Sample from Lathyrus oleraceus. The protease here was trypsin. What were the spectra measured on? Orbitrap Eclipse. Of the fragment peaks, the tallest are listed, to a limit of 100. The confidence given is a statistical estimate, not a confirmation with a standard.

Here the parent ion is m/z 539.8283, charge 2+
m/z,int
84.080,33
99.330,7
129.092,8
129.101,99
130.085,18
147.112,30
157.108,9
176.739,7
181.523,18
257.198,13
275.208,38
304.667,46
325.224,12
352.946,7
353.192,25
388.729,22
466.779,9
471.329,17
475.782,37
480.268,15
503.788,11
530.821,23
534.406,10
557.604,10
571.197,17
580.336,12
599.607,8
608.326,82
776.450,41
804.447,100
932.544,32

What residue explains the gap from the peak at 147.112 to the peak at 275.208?
A residue mass of 128.095, that of lysine (K), matches the observed gap of 128.096.

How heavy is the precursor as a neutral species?
The value is 1077.642 Da, the product of (m/z − 1.00728) and 2.

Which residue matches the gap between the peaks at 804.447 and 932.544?
That is a gap of 128.097, so it matches lysine (K) (residue mass 128.095).

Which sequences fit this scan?
RHSVQPVKK
Confidence: 0.99

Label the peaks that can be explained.
imm(K-NH3)	84.080
y1-H2O	129.101
y1-NH3	130.085
y1	147.112
y2-H2O	257.198
y2	275.208
b5^2	304.667
internal-PVK	325.224
b6^2	353.192
b8^2	466.779
y4	471.329
b4	480.268
precursor-H2O^2	530.821
b5	608.326
a7	776.450
b7	804.447
b8	932.544

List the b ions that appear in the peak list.
b4, b5, b6, b7 and b8.

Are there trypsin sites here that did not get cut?
Cleavage did not occur after R1 and K8; the total is 2.

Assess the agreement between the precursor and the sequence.
From the calculated m/z, 539.8276, an error of +1.2 ppm follows.